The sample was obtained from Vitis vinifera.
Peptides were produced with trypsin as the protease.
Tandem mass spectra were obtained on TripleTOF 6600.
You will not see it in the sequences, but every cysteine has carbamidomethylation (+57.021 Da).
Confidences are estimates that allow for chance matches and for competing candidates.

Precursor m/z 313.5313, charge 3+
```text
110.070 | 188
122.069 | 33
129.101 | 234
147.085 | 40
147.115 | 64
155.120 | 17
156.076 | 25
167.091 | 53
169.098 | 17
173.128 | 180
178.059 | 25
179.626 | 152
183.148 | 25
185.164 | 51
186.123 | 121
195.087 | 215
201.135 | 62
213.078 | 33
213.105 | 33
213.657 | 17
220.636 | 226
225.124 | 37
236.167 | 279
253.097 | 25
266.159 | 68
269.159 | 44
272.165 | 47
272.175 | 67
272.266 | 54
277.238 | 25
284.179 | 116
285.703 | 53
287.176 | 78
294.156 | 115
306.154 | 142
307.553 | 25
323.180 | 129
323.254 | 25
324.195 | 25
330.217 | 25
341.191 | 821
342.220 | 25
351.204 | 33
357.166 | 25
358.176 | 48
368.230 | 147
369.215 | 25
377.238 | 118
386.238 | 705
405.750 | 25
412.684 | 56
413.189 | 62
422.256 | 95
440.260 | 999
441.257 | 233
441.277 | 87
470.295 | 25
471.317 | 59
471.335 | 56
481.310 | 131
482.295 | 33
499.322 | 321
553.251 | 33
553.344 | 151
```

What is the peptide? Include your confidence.
GKTVIVGHK
P(correct): 0.99

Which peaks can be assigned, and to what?
110.070 -> immonium H; 129.101 -> y1-H2O; 147.115 -> y1; 167.091 -> int. GH-CO; 169.098 -> b2-NH3; 186.123 -> b2; 195.087 -> int. GH; 220.636 -> y4(2+); 266.159 -> y2-H2O; 269.159 -> b3-H2O; 284.179 -> y2; 287.176 -> b3; 294.156 -> int. VGH; 323.180 -> y3-H2O; 341.191 -> y3; 368.230 -> b4-H2O; 369.215 -> b4-NH3; 377.238 -> y7(2+); 386.238 -> b4; 422.256 -> y4-H2O; 440.260 -> y4; 441.257 -> y4 iso1; 441.277 -> y8(2+); 481.310 -> b5-H2O; 482.295 -> b5-NH3; 499.322 -> b5; 553.344 -> y5

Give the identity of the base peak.
For m/z 440.260, the assignment is y4: the last 4 residues (VGHK), charge 1+.

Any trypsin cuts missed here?
Yes: after K2 (1 in all).

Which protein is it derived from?
Pectinesterase (VIT_05s0062g01160, F6I4A4), residues 309 to 317; number of other genes with the same peptide: 3.